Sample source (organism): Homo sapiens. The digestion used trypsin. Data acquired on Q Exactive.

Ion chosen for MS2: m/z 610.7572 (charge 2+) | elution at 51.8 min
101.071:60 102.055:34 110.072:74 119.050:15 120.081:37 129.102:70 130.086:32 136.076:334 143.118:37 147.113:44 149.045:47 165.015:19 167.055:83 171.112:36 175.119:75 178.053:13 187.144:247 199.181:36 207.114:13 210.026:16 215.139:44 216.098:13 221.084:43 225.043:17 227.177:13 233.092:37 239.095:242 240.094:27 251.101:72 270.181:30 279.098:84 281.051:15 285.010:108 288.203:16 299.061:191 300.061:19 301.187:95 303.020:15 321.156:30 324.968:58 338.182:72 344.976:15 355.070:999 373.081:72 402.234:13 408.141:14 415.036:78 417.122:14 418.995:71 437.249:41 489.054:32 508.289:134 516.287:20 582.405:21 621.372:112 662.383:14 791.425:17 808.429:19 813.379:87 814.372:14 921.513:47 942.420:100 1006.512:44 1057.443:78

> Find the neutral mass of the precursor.
M = (m/z − 1.00728) × 2 = 1219.500 Da.

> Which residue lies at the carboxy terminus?
That is lysine (K).

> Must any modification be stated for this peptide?
The answer is yes: carbamidomethylation on C4 and carbamidomethylation on C5.

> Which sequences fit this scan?
YDEC(cam)C(cam)KAFK
Estimated confidence: 0.98
Could also be: none

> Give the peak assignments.
102.055 is Imm-E, 120.081 is Imm-F, 129.102 is y1-H2O+, 130.086 is y1-NH3+, 136.076 is Imm-Y, 147.113 is y1+, 251.101 is a2+, 279.098 is b2+, 408.141 is b3+, 813.379 is y6+, 942.420 is y7+, 1057.443 is y8+

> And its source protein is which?
Zinc finger protein 257 (ZNF257, Q9Y2Q1), residues 287 to 295.

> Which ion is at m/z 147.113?
The ion observed at m/z 147.113 is y1+. It represents the last residue (K), charge 1+.

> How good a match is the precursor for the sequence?
Computed m/z 610.7574, giving -0.3 ppm error.